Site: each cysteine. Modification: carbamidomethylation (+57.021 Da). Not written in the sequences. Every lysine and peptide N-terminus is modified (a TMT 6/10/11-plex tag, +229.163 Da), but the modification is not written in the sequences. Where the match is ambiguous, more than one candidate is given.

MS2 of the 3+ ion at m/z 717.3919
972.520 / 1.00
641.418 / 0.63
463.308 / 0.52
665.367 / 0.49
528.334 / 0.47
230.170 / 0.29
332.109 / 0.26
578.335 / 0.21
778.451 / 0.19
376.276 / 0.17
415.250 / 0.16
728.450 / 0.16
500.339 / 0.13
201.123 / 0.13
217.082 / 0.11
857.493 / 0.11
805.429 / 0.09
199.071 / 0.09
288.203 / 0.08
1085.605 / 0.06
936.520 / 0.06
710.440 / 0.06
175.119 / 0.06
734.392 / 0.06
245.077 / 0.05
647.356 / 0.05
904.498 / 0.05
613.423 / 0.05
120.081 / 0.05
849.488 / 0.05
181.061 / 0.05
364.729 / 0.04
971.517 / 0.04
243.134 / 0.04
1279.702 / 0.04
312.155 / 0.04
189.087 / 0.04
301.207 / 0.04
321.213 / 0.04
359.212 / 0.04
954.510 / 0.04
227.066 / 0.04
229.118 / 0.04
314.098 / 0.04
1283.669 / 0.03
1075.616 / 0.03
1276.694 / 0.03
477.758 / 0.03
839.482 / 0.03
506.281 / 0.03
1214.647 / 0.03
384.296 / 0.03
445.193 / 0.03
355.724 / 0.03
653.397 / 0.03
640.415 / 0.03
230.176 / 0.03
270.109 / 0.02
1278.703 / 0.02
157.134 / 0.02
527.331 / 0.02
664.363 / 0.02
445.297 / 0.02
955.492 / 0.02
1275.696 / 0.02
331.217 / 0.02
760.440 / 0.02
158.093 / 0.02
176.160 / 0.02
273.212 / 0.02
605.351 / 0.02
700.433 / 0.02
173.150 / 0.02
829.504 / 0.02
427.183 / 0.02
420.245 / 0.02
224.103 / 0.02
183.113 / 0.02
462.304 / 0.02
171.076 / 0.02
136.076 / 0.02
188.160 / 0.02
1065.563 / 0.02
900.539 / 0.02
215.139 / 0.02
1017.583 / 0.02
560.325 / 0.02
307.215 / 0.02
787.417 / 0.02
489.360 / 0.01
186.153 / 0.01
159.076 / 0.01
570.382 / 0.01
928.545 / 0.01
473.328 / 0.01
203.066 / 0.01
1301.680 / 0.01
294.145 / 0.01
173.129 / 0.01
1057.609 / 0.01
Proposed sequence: ANLISEDIESAISDSK (near certain)
Modified residues: only the fixed ones
Formula: C86[13C]8H158N20[15N]2O34
Share of listed intensity explained: 80%
Backbone bonds with an ion: 15 of 15
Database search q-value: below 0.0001
Taxon: Homo sapiens
Measured neutral mass: 2149.154 Da
Order taken from the database: none
Interpreted peaks: 159.08 = internal SA | 173.13 = internal IS-CO | 183.11 = internal IS-H2O | 189.09 = internal SE-CO | 199.07 = internal SE-H2O | 201.12 = internal IS | 203.07 = internal SD | 215.14 = internal IE-CO | 217.08 = internal SE | 227.07 = internal ED-H2O | 229.12 = internal DI | 230.17 = tag ion | 243.13 = internal IE | 245.08 = internal ED | 273.21 = a1 | 301.21 = b1 | 314.10 = internal SED-H2O | 332.11 = internal SED | 376.28 = y1 | 415.25 = b2 | 445.19 = internal ISED | 445.30 = y2-H2O | 463.31 = y2 | 500.34 = a3 | 528.33 = b3 | 560.33 = y3-H2O | 578.34 = y3 | 613.42 = a4 | 641.42 = b4 | 647.36 = y4-H2O | 665.37 = y4 | 710.44 = b5-H2O | 728.45 = b5 | 760.44 = y5-H2O | 778.45 = y5 | 839.48 = b6-H2O | 849.49 = y6 | 857.49 = b6 | 936.52 = y7 | 954.51 = b7-H2O | 955.49 = b7-NH3 | 972.52 = b7 | 1057.61 = a8 | 1065.56 = y8 | 1085.61 = b8 | 1214.65 = b9 | 1283.67 = b10-H2O | 1301.68 = b10
Apparently also in the isolation window: EFVEAVLELR [z=2] - 175.12 = y1 | 288.20 = y2 | 506.28 = b2 | 605.35 = b3 | 700.43 = y6 | 734.39 = b4 | 805.43 = b5 | 904.50 = b6 | 928.55 = y8 | 1017.58 = b7 | 1075.62 = y9

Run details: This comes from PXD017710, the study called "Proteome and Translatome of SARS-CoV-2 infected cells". Sample species: Homo sapiens. Conditions of this sample: run type: fraction series; material: cells; fraction: 3. Enzyme: trypsin. Mass spectrometer: Q Exactive HF. Fragmentation method: HCD.